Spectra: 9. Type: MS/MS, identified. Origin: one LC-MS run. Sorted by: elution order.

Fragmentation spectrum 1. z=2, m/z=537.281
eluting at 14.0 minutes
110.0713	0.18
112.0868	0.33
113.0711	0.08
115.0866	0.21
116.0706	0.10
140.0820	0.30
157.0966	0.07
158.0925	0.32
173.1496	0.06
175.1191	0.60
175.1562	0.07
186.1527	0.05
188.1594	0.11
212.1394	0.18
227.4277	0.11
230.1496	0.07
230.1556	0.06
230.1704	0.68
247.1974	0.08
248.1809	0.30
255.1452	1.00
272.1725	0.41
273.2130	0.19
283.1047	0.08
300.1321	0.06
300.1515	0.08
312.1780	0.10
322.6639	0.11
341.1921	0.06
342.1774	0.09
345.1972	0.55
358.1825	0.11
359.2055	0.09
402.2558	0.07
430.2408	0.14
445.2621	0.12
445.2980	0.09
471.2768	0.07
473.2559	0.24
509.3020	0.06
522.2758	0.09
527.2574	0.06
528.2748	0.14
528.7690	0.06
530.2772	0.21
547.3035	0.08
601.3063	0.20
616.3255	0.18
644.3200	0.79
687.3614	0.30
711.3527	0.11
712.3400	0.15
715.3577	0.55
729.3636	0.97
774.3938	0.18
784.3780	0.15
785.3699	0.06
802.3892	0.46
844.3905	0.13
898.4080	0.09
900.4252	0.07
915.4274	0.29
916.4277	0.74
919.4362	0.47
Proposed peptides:
#1 (tmt)-DQGNASPR (0.99)
Peak labels:
y1 175.12
y2 272.17
y3 359.21
y4 430.24
y6 601.31
y7 729.36
b1 345.20
b2 473.26
b3 530.28
b4 644.32
b5 715.36
b6 802.39
y1-17 158.09
y2-17 255.15
y3-18 341.19
y3-17 342.18
y5-17 527.26
y7-18 711.35
y7-17 712.34
b6-18 784.38
b6-17 785.37
a2 445.26
a4 616.33
a5 687.36
a6 774.39
parent-18(2+) 528.27
parent-17(2+) 528.77
int(QGN) 300.13
R-17 immonium 112.09
whole tag 230.17

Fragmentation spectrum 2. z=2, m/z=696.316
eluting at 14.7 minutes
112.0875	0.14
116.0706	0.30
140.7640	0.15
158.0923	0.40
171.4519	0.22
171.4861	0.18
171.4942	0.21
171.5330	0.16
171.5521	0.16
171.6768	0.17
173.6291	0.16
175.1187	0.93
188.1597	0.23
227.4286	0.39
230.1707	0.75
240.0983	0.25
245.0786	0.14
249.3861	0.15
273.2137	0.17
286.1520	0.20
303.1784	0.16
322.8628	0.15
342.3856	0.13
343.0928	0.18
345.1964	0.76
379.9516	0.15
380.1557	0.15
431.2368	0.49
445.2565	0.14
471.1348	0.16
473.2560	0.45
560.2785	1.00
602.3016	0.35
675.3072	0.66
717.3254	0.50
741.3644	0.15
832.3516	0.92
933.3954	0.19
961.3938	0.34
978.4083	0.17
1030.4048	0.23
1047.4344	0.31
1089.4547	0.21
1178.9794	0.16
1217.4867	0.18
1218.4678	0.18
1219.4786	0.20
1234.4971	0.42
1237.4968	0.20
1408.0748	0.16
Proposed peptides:
#1 (tmt)-DQEDDEQQR (0.99)
Peak labels:
y1 175.12
y2 303.18
y3 431.24
y4 560.28
y5 675.31
y8 1047.43
b1 345.20
b2 473.26
b3 602.30
b4 717.33
b5 832.35
b6 961.39
b7 1089.45
y1-17 158.09
y2-17 286.15
y8-17 1030.40
a2 445.26
a6 933.40
int(ED) 245.08
R-17 immonium 112.09
whole tag 230.17

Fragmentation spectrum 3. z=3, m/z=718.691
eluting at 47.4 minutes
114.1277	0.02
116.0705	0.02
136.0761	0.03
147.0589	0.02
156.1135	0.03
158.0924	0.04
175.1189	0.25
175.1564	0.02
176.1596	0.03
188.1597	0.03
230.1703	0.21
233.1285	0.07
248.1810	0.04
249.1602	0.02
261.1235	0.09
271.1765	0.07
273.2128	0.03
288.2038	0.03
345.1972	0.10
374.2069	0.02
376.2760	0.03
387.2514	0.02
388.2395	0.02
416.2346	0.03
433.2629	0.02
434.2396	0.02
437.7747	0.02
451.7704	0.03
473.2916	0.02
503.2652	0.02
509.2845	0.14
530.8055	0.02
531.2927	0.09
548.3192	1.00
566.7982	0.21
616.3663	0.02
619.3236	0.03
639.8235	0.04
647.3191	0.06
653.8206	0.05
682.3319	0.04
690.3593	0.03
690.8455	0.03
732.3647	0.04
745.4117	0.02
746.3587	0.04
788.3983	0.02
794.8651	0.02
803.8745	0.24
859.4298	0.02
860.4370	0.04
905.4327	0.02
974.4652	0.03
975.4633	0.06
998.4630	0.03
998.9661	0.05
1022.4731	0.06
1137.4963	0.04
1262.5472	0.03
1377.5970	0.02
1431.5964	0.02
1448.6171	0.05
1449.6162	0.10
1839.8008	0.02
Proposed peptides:
#1 [+229.1629]-DAK[+229.1629]EDDC[+71.0371]GQDPYIR (0.90)
Peak labels:
y1 175.12
y2 288.20
y4 548.32
y8 1022.47
y9 1137.50
y13(2+) 905.43
b1 345.20
b2 416.23
b3(2+) 387.25
b4(2+) 451.77
b5(2+) 509.28
b6(2+) 566.80
b7(2+) 653.82
b8(2+) 682.33
b9(2+) 746.36
b10(2+) 803.87
y1-17 158.09
y2-17 271.18
y3-17 434.24
y4-17 531.29
b10-18(2+) 794.87
a2 388.24
int(PY-28) 233.13
int(PY) 261.12
int(PYI) 374.21
Y immonium 136.08
whole tag 230.17

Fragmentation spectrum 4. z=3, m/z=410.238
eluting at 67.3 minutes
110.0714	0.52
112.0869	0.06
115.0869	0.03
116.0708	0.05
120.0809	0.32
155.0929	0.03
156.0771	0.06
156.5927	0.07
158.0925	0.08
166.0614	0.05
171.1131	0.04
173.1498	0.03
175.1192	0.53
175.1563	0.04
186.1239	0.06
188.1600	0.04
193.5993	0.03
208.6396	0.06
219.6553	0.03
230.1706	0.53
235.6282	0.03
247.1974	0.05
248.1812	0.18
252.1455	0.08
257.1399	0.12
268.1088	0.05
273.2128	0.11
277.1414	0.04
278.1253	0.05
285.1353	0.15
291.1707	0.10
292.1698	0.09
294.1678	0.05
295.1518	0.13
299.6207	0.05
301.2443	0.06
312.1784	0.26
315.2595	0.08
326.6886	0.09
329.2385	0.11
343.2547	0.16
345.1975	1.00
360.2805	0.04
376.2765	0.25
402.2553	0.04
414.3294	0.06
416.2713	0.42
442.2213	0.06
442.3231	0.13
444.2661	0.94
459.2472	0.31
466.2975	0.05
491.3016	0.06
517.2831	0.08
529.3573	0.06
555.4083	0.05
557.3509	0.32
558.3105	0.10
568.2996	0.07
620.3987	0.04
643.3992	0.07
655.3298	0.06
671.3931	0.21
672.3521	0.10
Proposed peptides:
#1 (tmt)-DVINVFHR (0.99)
Peak labels:
y1 175.12
y2 312.18
y2(2+) 156.59
y3 459.25
y4 558.31
y5 672.35
b1 345.20
b2 444.27
b3 557.35
b4 671.39
y1-17 158.09
y2-18 294.17
y2-17 295.15
y3-17 442.22
y5-17 655.33
a2 416.27
a3 529.36
a4 643.40
int(FH-28) 257.14
int(FH) 285.14
H immonium 110.07
R-17 immonium 112.09
F immonium 120.08
whole tag 230.17

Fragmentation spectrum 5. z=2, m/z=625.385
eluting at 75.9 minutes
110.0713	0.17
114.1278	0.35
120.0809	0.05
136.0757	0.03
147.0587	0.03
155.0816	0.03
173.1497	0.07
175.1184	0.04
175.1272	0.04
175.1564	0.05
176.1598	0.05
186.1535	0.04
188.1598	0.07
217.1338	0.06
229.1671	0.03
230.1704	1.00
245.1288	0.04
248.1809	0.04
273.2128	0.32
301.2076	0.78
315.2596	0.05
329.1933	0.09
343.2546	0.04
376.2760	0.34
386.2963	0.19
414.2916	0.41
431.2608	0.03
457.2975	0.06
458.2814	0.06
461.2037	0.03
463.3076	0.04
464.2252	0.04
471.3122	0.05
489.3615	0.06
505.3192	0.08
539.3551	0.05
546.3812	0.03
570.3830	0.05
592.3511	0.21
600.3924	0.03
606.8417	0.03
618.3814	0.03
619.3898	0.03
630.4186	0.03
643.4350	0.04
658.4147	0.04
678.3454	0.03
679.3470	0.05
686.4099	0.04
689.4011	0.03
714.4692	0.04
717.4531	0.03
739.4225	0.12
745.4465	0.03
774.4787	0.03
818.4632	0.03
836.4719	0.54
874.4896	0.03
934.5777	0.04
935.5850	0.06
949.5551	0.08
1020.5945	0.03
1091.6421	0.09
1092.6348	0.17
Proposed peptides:
#1 (tmt)-ALPFSEK(tmt) (0.99)
Peak labels:
y1 376.28
y2 505.32
y3 592.35
y4 739.42
y5 836.47
y6 949.56
b1 301.21
b2 414.29
b4 658.41
b5 745.45
b6 874.49
y5-18 818.46
a1 273.21
a2 386.30
a4 630.42
a5 717.45
int(PF-28) 217.13
int(PF) 245.13
int(PFSE) 461.20
F immonium 120.08
whole tag 230.17

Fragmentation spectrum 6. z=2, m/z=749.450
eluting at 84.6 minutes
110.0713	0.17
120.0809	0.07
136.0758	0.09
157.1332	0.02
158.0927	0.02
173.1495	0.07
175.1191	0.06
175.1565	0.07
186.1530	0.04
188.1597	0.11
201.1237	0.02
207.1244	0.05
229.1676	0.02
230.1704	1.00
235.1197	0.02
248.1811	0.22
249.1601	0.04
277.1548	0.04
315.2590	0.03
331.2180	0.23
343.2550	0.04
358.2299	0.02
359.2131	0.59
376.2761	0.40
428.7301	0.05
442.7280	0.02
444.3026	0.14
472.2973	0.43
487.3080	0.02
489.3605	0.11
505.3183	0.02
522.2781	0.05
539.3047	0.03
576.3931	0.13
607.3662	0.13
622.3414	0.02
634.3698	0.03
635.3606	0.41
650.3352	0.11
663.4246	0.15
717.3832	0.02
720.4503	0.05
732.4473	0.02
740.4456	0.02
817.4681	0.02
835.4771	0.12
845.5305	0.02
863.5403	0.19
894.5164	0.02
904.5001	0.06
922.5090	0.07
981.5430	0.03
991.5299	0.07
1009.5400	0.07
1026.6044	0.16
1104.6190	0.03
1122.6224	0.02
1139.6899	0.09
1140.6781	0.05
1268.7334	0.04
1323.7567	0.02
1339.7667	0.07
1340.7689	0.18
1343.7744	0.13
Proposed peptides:
#1 (tmt)-ELYLSSSLK(tmt) (0.99)
Peak labels:
y1 376.28
y2 489.36
y3 576.39
y4 663.42
y6 863.54
y7 1026.60
y8 1139.69
b1 359.21
b2 472.30
b3 635.36
b5 835.48
b6 922.51
b7 1009.54
b8 1122.62
y5-18 732.45
y6-18 845.53
b5-18 817.47
b6-18 904.50
b7-18 991.53
b8-18 1104.62
a1 331.22
a2 444.30
a3 607.37
a6 894.52
a7 981.54
parent-18(2+) 740.45
int(LS) 201.12
int(LY-28) 249.16
int(LY) 277.15
Y immonium 136.08
whole tag 230.17

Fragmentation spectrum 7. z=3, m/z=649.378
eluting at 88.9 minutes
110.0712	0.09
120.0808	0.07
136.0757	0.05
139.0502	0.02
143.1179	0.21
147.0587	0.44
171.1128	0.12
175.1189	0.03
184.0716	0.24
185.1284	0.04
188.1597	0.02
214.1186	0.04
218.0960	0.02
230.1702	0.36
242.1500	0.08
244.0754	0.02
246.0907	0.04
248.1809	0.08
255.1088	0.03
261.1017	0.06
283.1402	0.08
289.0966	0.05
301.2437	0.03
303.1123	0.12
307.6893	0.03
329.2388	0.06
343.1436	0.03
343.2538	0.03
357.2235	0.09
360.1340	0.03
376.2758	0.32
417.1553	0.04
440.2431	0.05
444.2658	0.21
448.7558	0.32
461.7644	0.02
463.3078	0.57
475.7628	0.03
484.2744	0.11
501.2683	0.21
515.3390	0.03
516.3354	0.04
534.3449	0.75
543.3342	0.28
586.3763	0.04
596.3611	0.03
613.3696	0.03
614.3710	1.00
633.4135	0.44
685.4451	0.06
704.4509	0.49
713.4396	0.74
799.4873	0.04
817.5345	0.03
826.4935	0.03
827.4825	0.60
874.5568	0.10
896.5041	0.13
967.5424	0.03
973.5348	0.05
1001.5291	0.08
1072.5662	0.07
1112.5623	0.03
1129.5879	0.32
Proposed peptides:
#1 [+229.1629]-VDVAVNC[+71.0371]AGIAVASK[+229.1629] (0.90)
Peak labels:
y1 376.28
y2 463.31
y3 534.34
y4 633.41
y5 704.45
y6 817.53
y7 874.56
b1 329.24
b2 444.27
b3 543.33
b4 614.37
b5 713.44
b6 827.48
b7 1001.53
b8 1072.57
b9 1129.59
y3-18 516.34
b4-18 596.36
b9-17 1112.56
a1 301.24
a3 515.34
a4 586.38
a5 685.45
a6 799.49
a7 973.53
int(VA-28) 143.12
int(VA) 171.11
int(IA) 185.13
int(VN) 214.12
int(C[+71.0371]A-28) 218.10
int(AGI) 242.15
int(C[+71.0371]A) 246.09
int(NC[+71.0371]-28) 261.10
int(NC[+71.0371]) 289.10
int(C[+71.0371]AG) 303.11
int(NC[+71.0371]A) 360.13
int(NC[+71.0371]AG) 417.16
whole tag 230.17

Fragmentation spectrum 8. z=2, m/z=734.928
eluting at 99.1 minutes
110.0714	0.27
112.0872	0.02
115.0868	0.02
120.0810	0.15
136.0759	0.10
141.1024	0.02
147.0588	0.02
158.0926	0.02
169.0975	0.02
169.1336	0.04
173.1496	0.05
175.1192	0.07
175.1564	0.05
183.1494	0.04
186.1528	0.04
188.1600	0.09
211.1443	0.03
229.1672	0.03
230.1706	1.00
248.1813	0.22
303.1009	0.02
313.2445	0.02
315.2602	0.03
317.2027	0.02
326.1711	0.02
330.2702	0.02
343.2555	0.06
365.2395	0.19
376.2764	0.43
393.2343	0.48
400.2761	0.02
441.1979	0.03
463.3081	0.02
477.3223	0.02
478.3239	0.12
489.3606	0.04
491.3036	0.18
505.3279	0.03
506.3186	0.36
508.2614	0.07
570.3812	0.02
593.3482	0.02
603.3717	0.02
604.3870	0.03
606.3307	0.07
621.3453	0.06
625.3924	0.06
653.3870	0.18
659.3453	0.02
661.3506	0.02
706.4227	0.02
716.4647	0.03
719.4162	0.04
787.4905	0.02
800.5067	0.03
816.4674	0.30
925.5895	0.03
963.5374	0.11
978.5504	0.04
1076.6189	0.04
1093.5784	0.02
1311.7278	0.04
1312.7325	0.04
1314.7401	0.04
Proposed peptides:
#1 (tmt)-YIFPLDDK(tmt) (0.99)
Peak labels:
y1 376.28
y2 491.30
y3 606.33
y4 719.42
y5 816.47
y6 963.54
y7 1076.62
b1 393.23
b2 506.32
b3 653.39
b6 978.55
b7 1093.58
a1 365.24
a2 478.32
a3 625.39
int(PL-28) 183.15
int(PL) 211.14
int(PLD) 326.17
int(PLDD) 441.20
F immonium 120.08
Y immonium 136.08
whole tag 230.17

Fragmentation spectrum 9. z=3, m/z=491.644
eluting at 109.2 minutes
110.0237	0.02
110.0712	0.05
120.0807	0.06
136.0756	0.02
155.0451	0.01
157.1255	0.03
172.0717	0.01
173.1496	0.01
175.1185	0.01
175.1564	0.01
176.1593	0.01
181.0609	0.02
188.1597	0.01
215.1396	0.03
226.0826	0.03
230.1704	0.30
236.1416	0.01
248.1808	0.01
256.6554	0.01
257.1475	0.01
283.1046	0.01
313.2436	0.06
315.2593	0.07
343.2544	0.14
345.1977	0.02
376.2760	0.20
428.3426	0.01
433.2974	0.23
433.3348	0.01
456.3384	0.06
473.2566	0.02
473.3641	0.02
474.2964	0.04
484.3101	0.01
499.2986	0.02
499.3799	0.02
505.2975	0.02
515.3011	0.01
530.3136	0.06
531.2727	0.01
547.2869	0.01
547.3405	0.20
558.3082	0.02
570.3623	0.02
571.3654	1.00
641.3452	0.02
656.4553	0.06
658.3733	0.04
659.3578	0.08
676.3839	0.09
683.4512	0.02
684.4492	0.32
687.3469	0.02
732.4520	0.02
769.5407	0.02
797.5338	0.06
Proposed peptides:
#1 (tmt)-IIDLLENGK(tmt) (0.99)
Peak labels:
y1 376.28
y2 433.30
y3 547.34
y4 676.38
b1 343.25
b2 456.34
b3 571.37
b4 684.45
b5 797.53
y3-17 530.31
y4-18 658.37
y4-17 659.36
a1 315.26
a2 428.34
a4 656.46
a5 769.54
int(NG) 172.07
whole tag 230.17

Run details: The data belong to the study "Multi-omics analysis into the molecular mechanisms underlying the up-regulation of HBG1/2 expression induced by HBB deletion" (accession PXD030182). Organism of origin: Homo sapiens. FASP trypsin digestion, 6-plex TMT labelling, HPLC peptide fractionation, TiO2 phosphopeptide enrichment; nano-LC (EASY-nLC 1000) C18 gradient with formic acid/acetonitrile, Orbitrap Exploris 480, DDA top-15 HCD. Sample details: strain: HUDEP2; material: cells; mixed conditions: wild type and HBB knockout. Digest: trypsin. The fragments were produced by HCD.